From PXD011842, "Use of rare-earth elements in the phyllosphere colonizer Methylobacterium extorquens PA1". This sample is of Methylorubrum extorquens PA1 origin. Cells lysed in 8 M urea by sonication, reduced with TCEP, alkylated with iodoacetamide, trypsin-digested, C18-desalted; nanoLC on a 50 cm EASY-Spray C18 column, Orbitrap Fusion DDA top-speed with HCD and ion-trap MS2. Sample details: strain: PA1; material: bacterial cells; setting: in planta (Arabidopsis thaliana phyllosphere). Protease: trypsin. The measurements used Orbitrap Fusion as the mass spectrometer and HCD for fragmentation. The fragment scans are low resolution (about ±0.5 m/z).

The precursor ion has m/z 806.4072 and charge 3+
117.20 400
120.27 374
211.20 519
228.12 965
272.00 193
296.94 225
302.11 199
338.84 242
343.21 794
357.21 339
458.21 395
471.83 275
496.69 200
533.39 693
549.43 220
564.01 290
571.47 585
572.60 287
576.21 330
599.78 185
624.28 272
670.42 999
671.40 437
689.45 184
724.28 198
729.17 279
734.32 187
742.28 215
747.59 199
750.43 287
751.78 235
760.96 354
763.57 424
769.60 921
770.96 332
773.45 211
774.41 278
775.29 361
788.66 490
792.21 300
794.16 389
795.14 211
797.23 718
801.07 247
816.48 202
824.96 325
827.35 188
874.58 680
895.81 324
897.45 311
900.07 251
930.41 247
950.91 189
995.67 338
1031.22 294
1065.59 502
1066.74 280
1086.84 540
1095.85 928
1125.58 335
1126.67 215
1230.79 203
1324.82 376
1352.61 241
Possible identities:
- VQEASDVGHAVSGDPAQVVLDAPR, 0.99
Mods: none
Molecular formula: C102H165N31O37
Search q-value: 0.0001
Organism: Methylorubrum extorquens
Peak annotations: 228.12 b2, 343.21 y3, 357.21 b3, 458.21 y4, 533.39 y10(2+), 564.01 y17(3+), 571.47 y5, 572.60 y5 13C, 670.42 y6, 671.40 y6 13C, 751.78 b16-H2O(2+), 760.96 b16(2+), 769.60 y7, 773.45 y23(3+), 824.96 b17(2+), 874.58 b18(2+), 897.45 y8, 995.67 y20(2+), 1031.22 y21(2+), 1065.59 y10, 1066.74 y10 13C, 1095.85 y22(2+), 1324.82 y13, 1352.61 b14